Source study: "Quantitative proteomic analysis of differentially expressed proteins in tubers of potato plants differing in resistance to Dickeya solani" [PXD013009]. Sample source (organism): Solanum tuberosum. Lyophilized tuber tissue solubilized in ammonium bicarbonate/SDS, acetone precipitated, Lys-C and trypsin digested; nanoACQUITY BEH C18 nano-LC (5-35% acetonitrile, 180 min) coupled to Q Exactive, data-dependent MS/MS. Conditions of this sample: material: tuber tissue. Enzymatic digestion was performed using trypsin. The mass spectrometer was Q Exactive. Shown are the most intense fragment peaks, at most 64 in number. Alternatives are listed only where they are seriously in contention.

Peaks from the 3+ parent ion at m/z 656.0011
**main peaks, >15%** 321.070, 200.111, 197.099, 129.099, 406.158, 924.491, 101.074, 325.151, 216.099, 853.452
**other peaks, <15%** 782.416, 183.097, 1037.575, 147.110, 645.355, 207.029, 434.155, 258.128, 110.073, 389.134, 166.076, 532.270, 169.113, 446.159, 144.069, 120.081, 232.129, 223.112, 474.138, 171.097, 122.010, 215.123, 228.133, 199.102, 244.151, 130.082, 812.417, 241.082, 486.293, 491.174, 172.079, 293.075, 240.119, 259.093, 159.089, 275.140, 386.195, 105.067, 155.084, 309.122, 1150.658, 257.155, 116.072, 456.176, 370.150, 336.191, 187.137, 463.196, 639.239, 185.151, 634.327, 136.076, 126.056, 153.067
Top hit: [Acetyl]-TAQSQEELLAAHLEQQK
Probability: 0.70
Close rivals: [Acetyl]-TAQSQEEILAAHLEQQK (prob. 0.30)
Observed mass: 1964.981 Da
Assigned peaks (top candidate):
  110.073 Imm-H
  116.072 a1+
  147.110 y1+
  258.128 y4-NH3++
  325.151 b3-H2O+
  532.270 y4+
  645.355 y5+
  782.416 y6+
  812.417 y14++
  853.452 y7+
  924.491 y8+
  1037.575 y9+
  1150.658 y10+